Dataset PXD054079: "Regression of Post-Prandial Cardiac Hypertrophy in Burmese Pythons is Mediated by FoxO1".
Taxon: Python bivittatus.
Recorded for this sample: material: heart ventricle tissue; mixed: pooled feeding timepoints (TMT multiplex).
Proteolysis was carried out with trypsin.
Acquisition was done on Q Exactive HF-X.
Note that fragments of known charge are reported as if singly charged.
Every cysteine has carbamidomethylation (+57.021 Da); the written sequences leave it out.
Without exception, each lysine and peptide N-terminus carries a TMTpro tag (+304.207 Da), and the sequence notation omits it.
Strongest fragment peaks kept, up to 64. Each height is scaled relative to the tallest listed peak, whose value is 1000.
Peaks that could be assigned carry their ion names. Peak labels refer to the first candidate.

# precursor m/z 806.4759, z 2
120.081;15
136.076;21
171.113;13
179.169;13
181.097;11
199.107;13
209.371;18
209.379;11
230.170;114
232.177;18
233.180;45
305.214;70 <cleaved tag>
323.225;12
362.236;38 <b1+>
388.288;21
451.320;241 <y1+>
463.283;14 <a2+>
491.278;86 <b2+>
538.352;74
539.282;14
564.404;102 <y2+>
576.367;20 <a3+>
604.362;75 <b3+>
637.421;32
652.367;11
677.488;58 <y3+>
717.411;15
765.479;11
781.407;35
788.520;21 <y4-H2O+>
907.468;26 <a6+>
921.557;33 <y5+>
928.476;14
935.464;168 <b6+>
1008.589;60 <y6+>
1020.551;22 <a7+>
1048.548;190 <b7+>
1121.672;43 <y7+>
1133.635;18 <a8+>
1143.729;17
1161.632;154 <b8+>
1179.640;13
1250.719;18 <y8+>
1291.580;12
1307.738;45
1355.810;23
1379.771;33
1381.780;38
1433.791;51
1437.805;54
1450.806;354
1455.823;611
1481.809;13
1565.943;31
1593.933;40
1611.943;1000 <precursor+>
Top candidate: GELSDELLK - very high
Modified residues: only the fixed ones; Chemical formula: C59[13C]14H124N12[15N]4O23; Calculated monoisotopic mass: 1610.9376 Da; Error: -0.2 ppm; Bond coverage: 7 of 8; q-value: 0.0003; Source protein: Microtubule-associated protein (MAP4, A0A9F5IVT9); Taxon: Python bivittatus